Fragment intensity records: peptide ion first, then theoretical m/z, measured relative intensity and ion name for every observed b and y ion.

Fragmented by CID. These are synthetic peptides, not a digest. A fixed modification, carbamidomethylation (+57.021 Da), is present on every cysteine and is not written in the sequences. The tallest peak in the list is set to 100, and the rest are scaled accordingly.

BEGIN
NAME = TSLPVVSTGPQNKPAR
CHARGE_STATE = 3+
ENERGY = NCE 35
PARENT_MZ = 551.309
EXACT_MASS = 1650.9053
peak_mz,relative abundance,annotation
1154.628,1,y_11+
939.515,1,b_10+
842.462,1,b_9+
810.458,1,y_7+
785.440,1,b_8+
775.936,1,y_15++
739.404,1,b_15++
732.420,20,y_14++
713.405,1,y_6+
703.886,1,b_14++
684.393,1,b_7+
675.878,100,y_13++
627.352,2,y_12++
597.361,1,b_6+
585.347,1,y_5+
577.817,3,y_11++
528.283,4,y_10++
498.292,1,b_5+
484.767,2,y_9++
471.304,1,y_4+
434.243,1,y_8++
405.733,1,y_7++
399.224,1,b_4+
357.206,1,y_6++
343.209,1,y_3+
302.171,2,b_3+
293.177,1,y_5++
246.156,1,y_2+
236.156,1,y_4++
189.087,1,b_2+
175.119,1,y_1+
172.108,1,y_3++
END

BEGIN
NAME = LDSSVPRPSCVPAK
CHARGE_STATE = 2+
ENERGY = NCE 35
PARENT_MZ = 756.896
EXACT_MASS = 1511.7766
peak_mz,relative abundance,annotation
1399.700,1,y_13+
1366.678,5,b_13+
1295.641,1,b_12+
1284.673,1,y_12+
1198.589,36,b_11+
1197.641,1,y_11+
1110.609,1,y_10+
1099.520,3,b_10+
1011.540,29,y_9+
939.489,1,b_9+
914.488,1,y_8+
852.457,1,b_8+
758.387,1,y_7+
700.354,4,y_13++
683.843,1,b_13++
661.334,1,y_6+
648.324,1,b_12++
642.840,100,y_12++
599.798,2,b_11++
599.324,2,y_11++
599.304,2,b_6+
574.302,1,y_5+
555.808,2,y_10++
550.264,1,b_10++
506.274,6,y_9++
502.251,1,b_5+
470.248,1,b_9++
457.747,1,y_8++
414.271,1,y_4+
403.182,1,b_4+
379.697,1,y_7++
378.206,1,b_7++
316.150,3,b_3+
315.203,17,y_3+
229.118,1,b_2+
218.150,1,y_2+
END

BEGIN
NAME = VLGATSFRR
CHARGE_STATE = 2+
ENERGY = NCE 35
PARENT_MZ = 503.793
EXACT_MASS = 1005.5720
peak_mz,relative abundance,annotation
907.511,4,y_8+
832.468,97,b_8+
794.427,42,y_7+
737.405,19,y_6+
676.366,9,b_7+
666.368,28,y_5+
565.320,20,y_4+
529.298,4,b_6+
478.288,17,y_3+
454.259,100,y_8++
442.266,10,b_5+
397.717,97,y_7++
369.206,7,y_6++
341.218,10,b_4+
333.688,13,y_5++
331.220,9,y_2+
283.164,12,y_4++
270.181,26,b_3+
213.160,36,b_2+
175.119,44,y_1+
END

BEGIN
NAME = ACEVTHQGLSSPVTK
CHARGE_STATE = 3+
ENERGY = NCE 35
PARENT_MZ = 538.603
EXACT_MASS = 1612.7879
peak_mz,relative abundance,annotation
1154.616,1,y_11+
1083.489,1,b_10+
1053.569,1,y_10+
996.457,1,b_9+
916.510,2,y_9+
883.373,2,b_8+
826.351,1,b_7+
788.451,6,y_8+
771.883,4,y_14++
734.348,10,b_14++
731.430,5,y_7+
698.293,4,b_6+
691.867,100,y_13++
683.825,37,b_13++
634.290,1,b_12++
627.346,28,y_12++
618.346,30,y_6+
585.764,1,b_11++
577.812,27,y_11++
561.234,2,b_5+
542.248,2,b_10++
531.314,4,y_5+
527.288,25,y_10++
498.732,19,b_9++
460.186,5,b_4+
458.759,3,y_9++
444.282,5,y_4+
442.190,4,b_8++
413.679,4,b_7++
394.729,1,y_8++
366.219,1,y_7++
361.118,7,b_3+
349.650,1,b_6++
347.229,1,y_3+
309.676,1,y_6++
266.160,1,y_5++
248.160,1,y_2+
232.075,14,b_2+
222.644,1,y_4++
174.118,1,y_3++
END

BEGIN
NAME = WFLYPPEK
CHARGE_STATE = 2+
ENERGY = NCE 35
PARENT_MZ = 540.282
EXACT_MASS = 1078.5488
peak_mz,relative abundance,annotation
933.451,3,b_7+
893.477,7,y_7+
804.408,1,b_6+
746.408,100,y_6+
707.355,1,b_5+
633.324,33,y_5+
610.302,13,b_4+
470.261,35,y_4+
447.242,19,y_7++
447.239,19,b_3+
373.708,1,y_6++
373.208,2,y_3+
334.155,40,b_2+
317.166,6,y_5++
276.155,1,y_2+
END